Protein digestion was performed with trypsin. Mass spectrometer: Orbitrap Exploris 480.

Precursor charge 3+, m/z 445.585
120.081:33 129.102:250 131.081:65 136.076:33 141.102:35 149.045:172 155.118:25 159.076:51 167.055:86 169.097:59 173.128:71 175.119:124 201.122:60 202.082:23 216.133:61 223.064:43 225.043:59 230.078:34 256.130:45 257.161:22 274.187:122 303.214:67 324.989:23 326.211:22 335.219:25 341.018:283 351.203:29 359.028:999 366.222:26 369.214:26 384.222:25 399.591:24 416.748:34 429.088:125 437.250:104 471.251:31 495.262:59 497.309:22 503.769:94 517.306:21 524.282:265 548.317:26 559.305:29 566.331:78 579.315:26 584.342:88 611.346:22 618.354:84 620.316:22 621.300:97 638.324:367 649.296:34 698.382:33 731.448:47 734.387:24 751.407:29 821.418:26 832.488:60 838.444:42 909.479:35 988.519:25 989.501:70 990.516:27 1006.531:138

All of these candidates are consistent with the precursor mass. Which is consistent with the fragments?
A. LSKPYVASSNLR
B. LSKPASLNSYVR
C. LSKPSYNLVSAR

Answer: B, LSKPASLNSYVR. Tally of matched b and y ions: 6 for A, 13 for B and 5 for C.

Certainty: very high, 99%
Ions assigned:
imm. Y	136.076
a2	173.128
y1	175.119
b2	201.122
internal PAS	256.130
y2-NH3	257.161
y2	274.187
internal PASL	369.214
internal SKPA	384.222
y3	437.250
b5	497.309
y9(2+)	503.769
y4	524.282
y10-NH3(2+)	559.305
b6-H2O	566.331
b6	584.342
y5-H2O	620.316
y5-NH3	621.300
y5	638.324
y6-NH3	734.387
y6	751.407
y7-NH3	821.418
y7	838.444
y8	909.479
y9-H2O	988.519
y9-NH3	989.501
y9	1006.531